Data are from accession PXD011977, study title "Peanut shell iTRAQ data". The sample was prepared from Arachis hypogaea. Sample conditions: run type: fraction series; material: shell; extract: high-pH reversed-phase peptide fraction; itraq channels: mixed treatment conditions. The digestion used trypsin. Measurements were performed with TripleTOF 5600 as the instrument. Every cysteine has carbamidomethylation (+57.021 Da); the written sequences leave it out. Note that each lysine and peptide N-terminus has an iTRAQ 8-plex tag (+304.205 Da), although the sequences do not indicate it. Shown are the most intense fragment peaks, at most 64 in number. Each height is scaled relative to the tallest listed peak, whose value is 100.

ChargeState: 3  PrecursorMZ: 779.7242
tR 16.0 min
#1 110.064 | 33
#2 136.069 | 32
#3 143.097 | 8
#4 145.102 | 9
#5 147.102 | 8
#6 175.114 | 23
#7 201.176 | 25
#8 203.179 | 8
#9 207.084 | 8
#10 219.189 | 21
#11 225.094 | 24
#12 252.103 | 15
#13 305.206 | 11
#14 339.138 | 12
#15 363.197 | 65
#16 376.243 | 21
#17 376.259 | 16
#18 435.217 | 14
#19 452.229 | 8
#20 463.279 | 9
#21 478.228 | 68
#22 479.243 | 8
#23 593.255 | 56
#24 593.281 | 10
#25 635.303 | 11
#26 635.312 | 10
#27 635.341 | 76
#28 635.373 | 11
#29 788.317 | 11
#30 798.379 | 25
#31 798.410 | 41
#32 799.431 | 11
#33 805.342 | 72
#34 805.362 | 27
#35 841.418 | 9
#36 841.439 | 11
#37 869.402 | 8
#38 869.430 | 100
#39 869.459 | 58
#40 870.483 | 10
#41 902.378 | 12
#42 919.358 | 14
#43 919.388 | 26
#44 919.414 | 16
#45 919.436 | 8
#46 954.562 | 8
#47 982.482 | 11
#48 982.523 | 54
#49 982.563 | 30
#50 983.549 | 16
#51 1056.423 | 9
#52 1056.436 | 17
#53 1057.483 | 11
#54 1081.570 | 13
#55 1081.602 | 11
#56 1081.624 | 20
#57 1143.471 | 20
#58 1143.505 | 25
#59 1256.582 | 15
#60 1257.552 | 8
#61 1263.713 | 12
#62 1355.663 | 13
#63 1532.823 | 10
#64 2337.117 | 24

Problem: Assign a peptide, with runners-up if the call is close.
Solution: ASGDYAIVISHNPDN[Deamidated]DTSR
Posterior probability: 0.99

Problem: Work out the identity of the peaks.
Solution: 869.430 = b6, 635.341 = b4, 805.342 = y7, 478.228 = y4, 363.197 = y3, 593.255 = y5, 982.523 = b7, 919.388 = y8, 798.379 = b5, 376.243 = b1, 1143.471 = y10, 1056.436 = y9, 1081.570 = b8, 1263.713 = b10-H2O, 788.317 = y7-NH3, 841.439 = a6, 1532.823 = b12, 463.279 = b2, 452.229 = int(ISHN)